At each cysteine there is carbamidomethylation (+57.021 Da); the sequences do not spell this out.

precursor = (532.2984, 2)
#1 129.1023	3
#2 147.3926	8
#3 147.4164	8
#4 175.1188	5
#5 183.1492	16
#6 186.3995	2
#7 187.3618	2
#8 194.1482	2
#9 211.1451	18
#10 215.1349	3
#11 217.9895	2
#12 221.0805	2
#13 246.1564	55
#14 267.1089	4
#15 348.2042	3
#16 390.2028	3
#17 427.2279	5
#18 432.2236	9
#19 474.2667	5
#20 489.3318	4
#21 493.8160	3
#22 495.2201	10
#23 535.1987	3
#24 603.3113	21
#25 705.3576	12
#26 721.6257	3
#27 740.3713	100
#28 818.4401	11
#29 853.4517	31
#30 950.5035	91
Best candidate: IPIHELDAR 0.99
Mods: none; Formula: C47H78N14O14; Mass error: +0.1 ppm; Matched intensity: 87%; Cleavages seen: 7 of 8; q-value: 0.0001; Observed mass: 1062.582 Da
Identified fragments: 175.1188 (y1) | 183.1492 (a2) | 211.1451 (b2) | 246.1564 (y2) | 267.1089 (HE internal) | 348.2042 (PIH internal) | 427.2279 (y7++) | 474.2667 (y4) | 495.2201 (HELD internal) | 603.3113 (y5) | 705.3576 (PIHELD internal) | 740.3713 (y6) | 818.4401 (b7) | 853.4517 (y7) | 950.5035 (y8)

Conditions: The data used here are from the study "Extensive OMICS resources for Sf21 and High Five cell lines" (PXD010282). Species listed for the study: Spodoptera frugiperda and Trichoplusia ni. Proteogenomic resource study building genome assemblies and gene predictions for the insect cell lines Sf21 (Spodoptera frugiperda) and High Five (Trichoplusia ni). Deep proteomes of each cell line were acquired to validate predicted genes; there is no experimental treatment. Sample details: strain: High Five; material: cells; extract: tryptic peptides, high pH reversed-phase prefractionated; method: MaxQuant Andromeda peak list, HCD FTMS. Digestion of the proteins employed trypsin. Processing: isotope clusters collapsed and converted to charge 1; other peaks left as measured.